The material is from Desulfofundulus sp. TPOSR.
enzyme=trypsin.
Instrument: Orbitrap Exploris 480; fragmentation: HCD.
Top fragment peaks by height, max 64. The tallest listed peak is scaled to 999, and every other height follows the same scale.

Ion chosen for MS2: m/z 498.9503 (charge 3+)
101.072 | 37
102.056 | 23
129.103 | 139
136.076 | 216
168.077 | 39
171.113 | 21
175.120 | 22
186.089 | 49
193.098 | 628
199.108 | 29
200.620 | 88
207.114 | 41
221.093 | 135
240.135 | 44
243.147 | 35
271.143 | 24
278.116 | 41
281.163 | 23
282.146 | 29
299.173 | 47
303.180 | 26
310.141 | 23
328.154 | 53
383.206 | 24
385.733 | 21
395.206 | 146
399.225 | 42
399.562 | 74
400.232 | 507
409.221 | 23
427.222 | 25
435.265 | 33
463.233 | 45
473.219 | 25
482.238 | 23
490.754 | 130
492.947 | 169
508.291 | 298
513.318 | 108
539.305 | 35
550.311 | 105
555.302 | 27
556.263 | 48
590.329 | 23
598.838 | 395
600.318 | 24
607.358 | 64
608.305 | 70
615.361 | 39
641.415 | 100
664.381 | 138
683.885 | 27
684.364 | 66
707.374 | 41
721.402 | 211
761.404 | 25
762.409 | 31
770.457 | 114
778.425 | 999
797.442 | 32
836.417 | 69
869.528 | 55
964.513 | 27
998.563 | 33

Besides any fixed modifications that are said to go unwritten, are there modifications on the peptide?
Modifications to report: none.

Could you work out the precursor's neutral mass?
The expression (m/z − 1.00728) × 3 evaluates to 1493.829 Da.

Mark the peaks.
175.120 = y1; 303.180 = y3; 400.232 = y4; 200.620 = y4++; 513.318 = y5; 641.415 = y6; 770.457 = y7; 385.733 = y7++; 869.528 = y8; 435.265 = y8++; 998.563 = y9; 550.311 = y10++; 598.838 = y11++; 399.562 = y11+++; 186.089 = b2; 299.173 = b3; 383.206 = y4-NH3; 590.329 = y11-NH3++; 168.077 = b2-H2O; 281.163 = b3-H2O; 282.146 = b3-NH3; 608.305 = b6-H2O; 707.374 = b7-H2O; 836.417 = b8-H2O; 964.513 = b9-H2O; 539.305 = b10-H2O++; 101.072 = a1; 492.947 = prec-H2O+++; 310.141 = internal PTE-H2O; 328.154 = internal PTE; 427.222 = internal PTEV; 556.263 = internal PTEVE; 684.364 = internal PTEVEK; 102.056 = immonium E

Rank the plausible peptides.
QGLPTEVEKIPGAR
Est. probability: 0.99